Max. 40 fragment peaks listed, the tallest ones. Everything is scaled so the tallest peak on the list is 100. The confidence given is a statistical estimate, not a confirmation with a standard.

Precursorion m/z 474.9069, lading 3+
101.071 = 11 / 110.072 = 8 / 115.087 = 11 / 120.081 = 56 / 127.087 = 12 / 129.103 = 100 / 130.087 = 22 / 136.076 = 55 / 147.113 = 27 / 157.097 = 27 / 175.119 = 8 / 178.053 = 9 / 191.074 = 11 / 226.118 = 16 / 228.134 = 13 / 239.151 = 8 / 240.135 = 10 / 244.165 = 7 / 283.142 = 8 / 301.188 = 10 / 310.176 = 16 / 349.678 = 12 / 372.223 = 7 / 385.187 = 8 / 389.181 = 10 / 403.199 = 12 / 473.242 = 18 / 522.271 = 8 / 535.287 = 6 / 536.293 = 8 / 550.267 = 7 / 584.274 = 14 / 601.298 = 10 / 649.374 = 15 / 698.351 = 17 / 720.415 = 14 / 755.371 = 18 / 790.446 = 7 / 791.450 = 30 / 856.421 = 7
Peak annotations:
m/z 129.103: y1-H2O
m/z 120.081: imm F
m/z 136.076: imm Y
m/z 147.113: y1
m/z 130.087: y1-NH3
m/z 473.242: y3
m/z 755.371: y6
m/z 698.351: y5
m/z 226.118: internal PQ
m/z 310.176: y2
m/z 584.274: y4-NH3
m/z 349.678: y5^2
m/z 403.199: b3-NH3
m/z 101.071: a1
m/z 240.135: b2-NH3
m/z 389.181: internal PQY
m/z 601.298: y4
m/z 239.151: b2-H2O
m/z 283.142: internal GPQ
m/z 856.421: y7
m/z 550.267: b4-NH3
Putative peptide: QKYFTGPQYYK (0.99)
Modified residues: none
Chemical formula: C69H95N15O18
Bonds covered: 7 of 10
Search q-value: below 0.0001
Observed mass: 1421.699 Da
Order not fixed by the main ion series: Q1-F4
Probable second peptide in the scan: GVAALYAGPK, 2+, precursor 473.77. Ions: b2 157.097, b3 228.134, y2 244.165, y3 301.188, y4 372.223, y5 535.287, y8 790.446

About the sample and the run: Organisms in this study: Leishmania tarentolae and Trypanosoma cruzi cruzi. Digestion protease: trypsin. Recorded with HCD fragmentation (instrument: Q Exactive).